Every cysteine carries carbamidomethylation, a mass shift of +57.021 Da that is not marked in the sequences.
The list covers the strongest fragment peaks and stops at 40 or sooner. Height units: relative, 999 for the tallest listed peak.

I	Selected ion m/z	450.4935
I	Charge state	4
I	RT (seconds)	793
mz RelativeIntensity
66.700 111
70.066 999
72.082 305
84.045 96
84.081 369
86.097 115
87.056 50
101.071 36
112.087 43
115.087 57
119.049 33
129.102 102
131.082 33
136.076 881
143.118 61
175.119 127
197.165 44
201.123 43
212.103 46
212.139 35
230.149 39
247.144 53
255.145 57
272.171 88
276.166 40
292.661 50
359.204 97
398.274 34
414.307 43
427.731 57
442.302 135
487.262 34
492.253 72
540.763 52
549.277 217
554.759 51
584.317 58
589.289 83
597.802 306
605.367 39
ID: KTVIYPNERNPQSPR [almost certain]
Elemental formula: C78H127N25O24
Precursor error: -2.0 ppm
Bond coverage: 11 of 14
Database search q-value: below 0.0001
Protein match: NADH-quinone oxidoreductase subunit I (nuoI, Q9A6Y4)
Location: 33-47
Taxon: Caulobacter vibrioides
Measured neutral mass: 1797.945 Da
Stretches of unproven order: K1-T2, V3-I4, R9-N10
Labelled peaks:
  175.119 y1
  272.171 y2
  359.204 y3
  487.262 y4
  584.317 y5
  292.661 y5²⁺
  427.731 y7²⁺
  492.253 y8²⁺
  549.277 y9²⁺
  597.802 y10²⁺
  230.149 b2
  442.302 b4
  605.367 b5
  255.145 y2-NH3
  540.763 y9-NH3²⁺
  589.289 y10-NH3²⁺
  212.139 b2-H2O
  414.307 a4
  201.123 internal-TV
  212.103 internal-PN
  70.066 immonium P
  72.082 immonium V
  84.045 immonium E-H2O
  84.081 immonium K-NH3
  86.097 immonium L/I
  87.056 immonium N
  101.071 immonium Q
  112.087 immonium R-NH3
  136.076 immonium Y

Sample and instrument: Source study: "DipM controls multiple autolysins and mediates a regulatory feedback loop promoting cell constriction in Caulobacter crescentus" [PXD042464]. Sample source (organism): Caulobacter vibrioides. Protease used: trypsin. Which instrument and fragmentation? Q Exactive Plus and HCD.